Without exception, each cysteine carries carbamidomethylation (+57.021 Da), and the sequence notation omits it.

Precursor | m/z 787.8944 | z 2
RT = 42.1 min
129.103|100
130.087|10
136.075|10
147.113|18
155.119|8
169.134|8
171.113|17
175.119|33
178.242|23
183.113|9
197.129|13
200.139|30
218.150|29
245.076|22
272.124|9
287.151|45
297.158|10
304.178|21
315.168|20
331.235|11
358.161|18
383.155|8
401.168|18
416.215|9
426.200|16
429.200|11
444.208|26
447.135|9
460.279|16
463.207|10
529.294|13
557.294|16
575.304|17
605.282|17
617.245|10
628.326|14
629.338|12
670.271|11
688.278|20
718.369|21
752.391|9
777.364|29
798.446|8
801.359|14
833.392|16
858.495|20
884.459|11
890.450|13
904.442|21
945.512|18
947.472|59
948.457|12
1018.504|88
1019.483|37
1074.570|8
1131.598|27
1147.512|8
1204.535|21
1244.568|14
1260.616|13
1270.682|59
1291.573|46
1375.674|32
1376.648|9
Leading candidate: AKDEIAGLSDDEIAK, high
Modifications: none
Formula: C66H111N17O27
Calculated monoisotopic mass: 1573.7835 Da
Explained intensity: 53%
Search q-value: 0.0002
Source protein: SLH domain-containing protein (Moth_0188, Q2RM16)
Measured neutral mass: 1573.774 Da
Residues whose order the peaks leave open: S9-D10
Ion assignments:
- 129.103: y1-18
- 1018.504: y10
- 947.472: y9
- 1375.674: y13
- 200.139: b2
- 218.150: y2
- 777.364: y7
- 1131.598: y11
- 444.208: b4
- 245.076: internal DE
- 315.168: b3
- 147.113: y1
- 358.161: internal DEI
- 171.113: internal GL
- 575.304: y5
- 557.294: b5
- 460.279: y4
- 426.200: b4-18
- 1244.568: b12
- 628.326: b6
- 890.450: y8
- 429.200: internal DEIA
- 331.235: y3
- 130.087: y1-17
- 297.158: b3-18
- 752.391: y14^2+
- 183.113: b2-17
- 416.215: a4
- 447.135: internal SDDE
- 798.446: b8

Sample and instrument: Sample from Moorella thermoacetica ATCC 39073. The sample: strain: ATCC 39073. Proteins were proteolysed with trypsin. The spectra come from Orbitrap Fusion Lumos, and fragmentation was by HCD.